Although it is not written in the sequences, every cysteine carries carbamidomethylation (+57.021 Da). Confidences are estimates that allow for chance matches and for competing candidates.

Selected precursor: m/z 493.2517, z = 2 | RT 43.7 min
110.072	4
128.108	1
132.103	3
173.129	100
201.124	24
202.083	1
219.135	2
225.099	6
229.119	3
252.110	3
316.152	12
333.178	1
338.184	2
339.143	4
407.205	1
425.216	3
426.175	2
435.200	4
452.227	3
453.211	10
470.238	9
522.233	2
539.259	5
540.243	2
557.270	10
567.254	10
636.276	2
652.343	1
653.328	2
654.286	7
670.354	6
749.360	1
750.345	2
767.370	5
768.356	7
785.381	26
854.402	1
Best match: SLDLSHNSL
How sure: 99%
Modifications: none; Formula: C41H68N12O16; Error: +1.2 ppm; Share of listed intensity explained: 90%; Bonds covered: 7 of 8; Protein match: Monocyte differentiation antigen CD14 (CD14, P08571); Location: 253-261; Organism: Homo sapiens; Termini: one end was not made by the enzyme
Matched peaks:
132.103: y1
219.135: y2
333.178: y3
470.238: y4
557.270: y5
670.354: y6
785.381: y7
201.124: b2
316.152: b3
653.328: b6
767.370: b7
854.402: b8
452.227: y4-18
453.211: y4-17
539.259: y5-18
540.243: y5-17
652.343: y6-18
768.356: y7-17
749.360: b7-18
750.345: b7-17
173.129: a2
202.083: internal-NS
225.099: internal-SH
229.119: internal-LD
252.110: internal-HN
338.184: internal-LSH
339.143: internal-SHN
426.175: internal-SHNS
110.072: immonium H

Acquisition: The analysed material came from Homo sapiens. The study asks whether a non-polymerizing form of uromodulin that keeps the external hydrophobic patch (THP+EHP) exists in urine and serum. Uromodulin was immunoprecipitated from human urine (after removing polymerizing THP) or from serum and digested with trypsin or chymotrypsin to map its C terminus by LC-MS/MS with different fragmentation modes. The sample: method: Orbitrap Fusion Lumos, chymotrypsin digest, EThcD. The digest was prepared with chymotrypsin. Precursors were fragmented using HCD.